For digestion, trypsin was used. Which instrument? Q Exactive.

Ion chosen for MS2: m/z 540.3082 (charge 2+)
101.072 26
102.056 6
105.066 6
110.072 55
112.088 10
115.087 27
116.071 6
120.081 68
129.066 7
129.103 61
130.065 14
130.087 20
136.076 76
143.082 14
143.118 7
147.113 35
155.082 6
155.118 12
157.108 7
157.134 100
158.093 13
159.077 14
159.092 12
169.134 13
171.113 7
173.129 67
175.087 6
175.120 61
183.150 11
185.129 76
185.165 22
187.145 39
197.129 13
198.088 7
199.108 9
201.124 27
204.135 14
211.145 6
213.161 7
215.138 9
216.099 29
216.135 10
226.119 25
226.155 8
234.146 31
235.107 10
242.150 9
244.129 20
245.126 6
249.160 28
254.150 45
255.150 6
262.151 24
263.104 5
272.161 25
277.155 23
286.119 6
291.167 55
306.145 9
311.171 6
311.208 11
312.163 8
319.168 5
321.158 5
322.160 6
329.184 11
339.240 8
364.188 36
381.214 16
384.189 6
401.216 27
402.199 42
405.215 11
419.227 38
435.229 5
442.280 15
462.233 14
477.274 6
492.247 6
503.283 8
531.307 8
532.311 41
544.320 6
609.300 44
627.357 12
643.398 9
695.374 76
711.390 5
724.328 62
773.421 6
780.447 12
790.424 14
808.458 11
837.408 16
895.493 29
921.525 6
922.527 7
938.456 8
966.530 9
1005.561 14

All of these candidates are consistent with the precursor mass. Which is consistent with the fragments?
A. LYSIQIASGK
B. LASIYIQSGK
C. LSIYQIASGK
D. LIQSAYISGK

Answer: B, LASIYIQSGK.

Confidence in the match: very high
Marked peaks: a2 = 157.134, y6 = 695.374, b2 = 185.129, immonium Y = 136.076, y1-H2O = 129.103, y3 = 291.167, b3-H2O = 254.150, y4-NH3 = 402.199, y5 = 532.311, y4 = 419.227, int(SIY) = 364.188, y1 = 147.113, y8 = 895.493, y4-H2O = 401.216, immonium Q = 101.072, b3 = 272.161, y1-NH3 = 130.087, y2 = 204.135, y7 = 808.458, int(IQS) = 329.184, int(YIQ) = 405.215, y9 = 966.530, p-H2O 2+ = 531.307, int(IQS-H2O) = 311.171, int(YIQS) = 492.247, int(SIYI) = 477.274